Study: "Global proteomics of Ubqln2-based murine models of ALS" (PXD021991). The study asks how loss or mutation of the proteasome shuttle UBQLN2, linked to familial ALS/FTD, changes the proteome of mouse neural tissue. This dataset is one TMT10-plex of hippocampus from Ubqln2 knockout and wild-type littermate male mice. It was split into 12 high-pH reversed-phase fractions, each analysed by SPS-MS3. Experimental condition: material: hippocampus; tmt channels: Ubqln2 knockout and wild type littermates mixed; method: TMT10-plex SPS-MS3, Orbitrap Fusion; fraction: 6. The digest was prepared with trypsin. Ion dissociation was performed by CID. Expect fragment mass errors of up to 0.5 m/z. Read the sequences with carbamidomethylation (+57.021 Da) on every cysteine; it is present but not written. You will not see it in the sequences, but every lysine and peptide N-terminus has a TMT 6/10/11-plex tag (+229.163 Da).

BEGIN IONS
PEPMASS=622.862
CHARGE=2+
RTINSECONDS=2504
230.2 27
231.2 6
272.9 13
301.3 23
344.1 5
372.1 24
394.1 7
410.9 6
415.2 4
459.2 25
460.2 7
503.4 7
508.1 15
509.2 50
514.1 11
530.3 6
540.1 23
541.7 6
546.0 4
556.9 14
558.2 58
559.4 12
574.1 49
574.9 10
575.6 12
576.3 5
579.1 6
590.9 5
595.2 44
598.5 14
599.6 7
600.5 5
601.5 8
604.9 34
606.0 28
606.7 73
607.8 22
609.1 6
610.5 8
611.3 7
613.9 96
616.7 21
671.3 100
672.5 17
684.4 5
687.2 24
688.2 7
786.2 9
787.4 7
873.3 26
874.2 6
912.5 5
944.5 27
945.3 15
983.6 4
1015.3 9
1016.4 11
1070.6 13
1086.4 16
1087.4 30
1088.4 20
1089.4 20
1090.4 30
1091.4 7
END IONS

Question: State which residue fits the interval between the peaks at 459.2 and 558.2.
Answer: The gap amounts to 99.0; the matching residue is valine (V) at residue mass 99.1.

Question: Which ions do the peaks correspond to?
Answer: 574.1 [y6]; 687.2 [y7]; 786.2 [y8]; 873.3 [y9]; 944.5 [y10]; 372.1 [b2]; 459.2 [b3]; 558.2 [b4]; 671.3 [b5]; 912.5 [b8]; 272.9 [a1]; 344.1 [a2]; 530.3 [a4]; 613.9 [prec-H2O^2]; 672.5 [b5 isotope]; 688.2 [y7 isotope]; 874.2 [y9 isotope]; 945.3 [y10 isotope]

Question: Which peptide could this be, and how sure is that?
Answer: AASVIPGSASR
P(correct): 0.99